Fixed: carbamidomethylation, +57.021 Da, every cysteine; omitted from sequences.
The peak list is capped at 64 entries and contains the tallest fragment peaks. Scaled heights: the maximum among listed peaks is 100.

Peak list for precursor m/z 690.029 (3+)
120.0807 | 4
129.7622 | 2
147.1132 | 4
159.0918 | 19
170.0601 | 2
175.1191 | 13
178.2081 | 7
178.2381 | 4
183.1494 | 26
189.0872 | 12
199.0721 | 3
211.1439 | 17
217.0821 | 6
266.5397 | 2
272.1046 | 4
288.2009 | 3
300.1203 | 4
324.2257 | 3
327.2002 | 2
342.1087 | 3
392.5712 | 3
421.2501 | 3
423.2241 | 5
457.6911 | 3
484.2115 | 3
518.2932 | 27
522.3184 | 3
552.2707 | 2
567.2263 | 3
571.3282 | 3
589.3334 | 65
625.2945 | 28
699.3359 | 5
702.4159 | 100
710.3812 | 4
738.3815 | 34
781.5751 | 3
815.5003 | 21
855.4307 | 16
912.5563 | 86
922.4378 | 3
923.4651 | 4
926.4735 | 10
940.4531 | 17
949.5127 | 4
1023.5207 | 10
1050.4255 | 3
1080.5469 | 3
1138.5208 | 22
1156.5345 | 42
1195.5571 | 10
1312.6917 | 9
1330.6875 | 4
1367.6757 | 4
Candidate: DTTGIHLW(+15.99)SEPILATLER, probability 0.90
Elemental formula: C92H146N24O30 | Calculated mass: 2067.0637 Da | Explained intensity: 79% | Backbone bonds with an ion: 10 of 17 | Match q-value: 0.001 | Taxon: Trichoplusia ni
Annotated peaks: y1 = 175.1191 | y4 = 518.2932 | y5 = 589.3334 | y6 = 702.4159 | y7 = 815.5003 | y8 = 912.5563 | b2 = 217.0821 | b6 = 625.2945 | b7 = 738.3815 | b8 = 940.4531 | b10 = 1156.5345 | y11-H2O = 1312.6917 | b2-H2O = 199.0721 | b3-H2O = 300.1203 | b8-H2O = 922.4378 | b10-H2O = 1138.5208 | a2 = 189.0872 | a7 = 710.3812 | int. PI-CO = 183.1494 | int. PI = 211.1439 | imm(W) = 159.0918

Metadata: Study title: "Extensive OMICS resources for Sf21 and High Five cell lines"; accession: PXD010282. Species listed for the study: Spodoptera frugiperda and Trichoplusia ni. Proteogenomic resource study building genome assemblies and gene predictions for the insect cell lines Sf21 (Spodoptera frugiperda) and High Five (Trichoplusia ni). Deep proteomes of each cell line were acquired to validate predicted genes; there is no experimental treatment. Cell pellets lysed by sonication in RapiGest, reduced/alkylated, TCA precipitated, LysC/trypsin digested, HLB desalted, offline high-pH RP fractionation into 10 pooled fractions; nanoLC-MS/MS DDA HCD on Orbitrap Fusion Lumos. Experimental condition: strain: High Five; material: cells; extract: tryptic peptides, high pH reversed-phase prefractionated; method: MaxQuant Andromeda peak list, HCD FTMS. Proteolytic enzyme: trypsin. Charge deconvolution was applied to those fragments whose charge was readable.